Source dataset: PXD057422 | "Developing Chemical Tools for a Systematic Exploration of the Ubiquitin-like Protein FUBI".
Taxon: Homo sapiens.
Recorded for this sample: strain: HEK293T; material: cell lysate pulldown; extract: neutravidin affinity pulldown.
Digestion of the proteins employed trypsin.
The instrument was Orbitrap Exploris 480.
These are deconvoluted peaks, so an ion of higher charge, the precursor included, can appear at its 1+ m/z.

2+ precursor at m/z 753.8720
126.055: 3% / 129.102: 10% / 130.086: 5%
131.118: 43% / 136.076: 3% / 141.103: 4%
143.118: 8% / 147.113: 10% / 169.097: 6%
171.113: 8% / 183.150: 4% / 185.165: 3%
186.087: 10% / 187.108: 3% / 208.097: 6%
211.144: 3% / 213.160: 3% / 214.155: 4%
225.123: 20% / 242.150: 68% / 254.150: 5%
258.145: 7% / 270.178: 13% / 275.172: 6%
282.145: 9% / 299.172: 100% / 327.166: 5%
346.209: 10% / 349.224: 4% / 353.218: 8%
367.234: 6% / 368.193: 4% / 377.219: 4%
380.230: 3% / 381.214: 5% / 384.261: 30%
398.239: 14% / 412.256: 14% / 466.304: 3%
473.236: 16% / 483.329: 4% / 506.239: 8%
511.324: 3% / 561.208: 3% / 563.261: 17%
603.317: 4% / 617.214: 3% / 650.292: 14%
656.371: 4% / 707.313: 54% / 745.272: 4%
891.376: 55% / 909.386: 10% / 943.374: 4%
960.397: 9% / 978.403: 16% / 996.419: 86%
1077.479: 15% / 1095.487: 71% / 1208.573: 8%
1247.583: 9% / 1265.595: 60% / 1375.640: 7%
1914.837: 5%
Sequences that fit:
1. LQGIVSW[Oxidation]GSGC[Carbamidomethyl]AQK [probable]
PTMs: oxidation on W7 and carbamidomethylation on C11
Theoretical neutral mass: 1505.7297 Da
Precursor mass error: -0.1 ppm
Intensity explained: 82%
Backbone bonds with an ion: 12 of 13
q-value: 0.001
Organism: Bos taurus
Observed mass: 1505.729 Da
Order not shown by the fragments: L1-Q2
Fragment ions:
126.055: 3% unassigned / 129.102: 10% y1-H2O / 130.086: 5% y1-NH3
131.118: 43% unassigned / 136.076: 3% unassigned / 141.103: 4% unassigned
143.118: 8% int. GI-CO / 147.113: 10% y1 / 169.097: 6% int. VS-H2O
171.113: 8% int. GI / 183.150: 4% unassigned / 185.165: 3% int. IV-CO
186.087: 10% int. QG / 187.108: 3% int. VS / 208.097: 6% unassigned
211.144: 3% unassigned / 213.160: 3% int. IV / 214.155: 4% a2
225.123: 20% b2-NH3 / 242.150: 68% b2 / 254.150: 5% unassigned
258.145: 7% y2-NH3 / 270.178: 13% unassigned / 275.172: 6% y2
282.145: 9% b3-NH3 / 299.172: 100% b3 / 327.166: 5% unassigned
346.209: 10% y3 / 349.224: 4% unassigned / 353.218: 8% unassigned
367.234: 6% unassigned / 368.193: 4% unassigned / 377.219: 4% unassigned
380.230: 3% unassigned / 381.214: 5% unassigned / 384.261: 30% a4
398.239: 14% int. QGIV / 412.256: 14% b4 / 466.304: 3% unassigned
473.236: 16% unassigned / 483.329: 4% a5 / 506.239: 8% y4
511.324: 3% b5 / 561.208: 3% unassigned / 563.261: 17% y5
603.317: 4% unassigned / 617.214: 3% unassigned / 650.292: 14% y6
656.371: 4% unassigned / 707.313: 54% y7 / 745.272: 4% unassigned
891.376: 55% y8-H2O / 909.386: 10% y8 / 943.374: 4% unassigned
960.397: 9% unassigned / 978.403: 16% y9-H2O / 996.419: 86% y9
1077.479: 15% y10-H2O / 1095.487: 71% y10 / 1208.573: 8% y11
1247.583: 9% y12-H2O / 1265.595: 60% y12 / 1375.640: 7% y13-H2O
1914.837: 5% unassigned